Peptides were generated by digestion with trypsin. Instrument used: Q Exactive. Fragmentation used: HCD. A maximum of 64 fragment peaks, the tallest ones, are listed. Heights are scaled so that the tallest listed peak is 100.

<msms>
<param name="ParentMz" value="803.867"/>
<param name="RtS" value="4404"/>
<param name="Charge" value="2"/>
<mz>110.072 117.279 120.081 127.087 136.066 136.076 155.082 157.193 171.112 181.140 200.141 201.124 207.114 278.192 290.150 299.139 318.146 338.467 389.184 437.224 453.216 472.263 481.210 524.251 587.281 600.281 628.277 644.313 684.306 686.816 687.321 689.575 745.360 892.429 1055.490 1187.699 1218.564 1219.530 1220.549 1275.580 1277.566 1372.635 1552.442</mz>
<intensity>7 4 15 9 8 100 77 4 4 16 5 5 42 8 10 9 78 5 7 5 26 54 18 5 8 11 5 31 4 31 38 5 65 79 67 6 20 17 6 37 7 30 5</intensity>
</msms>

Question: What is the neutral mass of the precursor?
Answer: The neutral mass is 1605.719 Da, from (m/z − 1.00728) × 2.

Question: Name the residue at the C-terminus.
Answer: R, arginine.

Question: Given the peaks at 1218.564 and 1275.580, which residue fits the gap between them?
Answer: Between the peaks lies a gap of 57.016, matching glycine (G), for which the residue mass is 57.021.

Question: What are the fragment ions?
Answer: 136.076 = Y immonium, 892.429 = y8, 318.146 = internal YPG, 155.082 = internal PG, 1055.490 = y9, 745.360 = y7, 472.263 = y4, 207.114 = a2, 687.321 = y12++ isotope, 1275.580 = y11, 644.313 = y6, 686.816 = y12++, 1372.635 = y12, 1218.564 = y10, 481.210 = internal YPGY, 181.140 = y1, 120.081 = F immonium, 127.087 = internal PG-CO, 389.184 = b4, 628.277 = internal PGYYF

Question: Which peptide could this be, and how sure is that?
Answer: AYPGYYFTGDGAYR(+6) (confidence 0.99)

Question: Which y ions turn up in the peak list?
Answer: y1, y4, y6, y7, y8, y9, y10, y11 and y12.

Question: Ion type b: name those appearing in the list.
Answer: b4.

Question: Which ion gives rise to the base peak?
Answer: Peak at m/z 136.076, assigned Y immonium: the immonium ion of tyrosine.

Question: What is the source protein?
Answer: Acetyl-coenzyme A synthetase 2-like, mitochondrial (ACSS1, Q9NUB1), residues 524 to 537.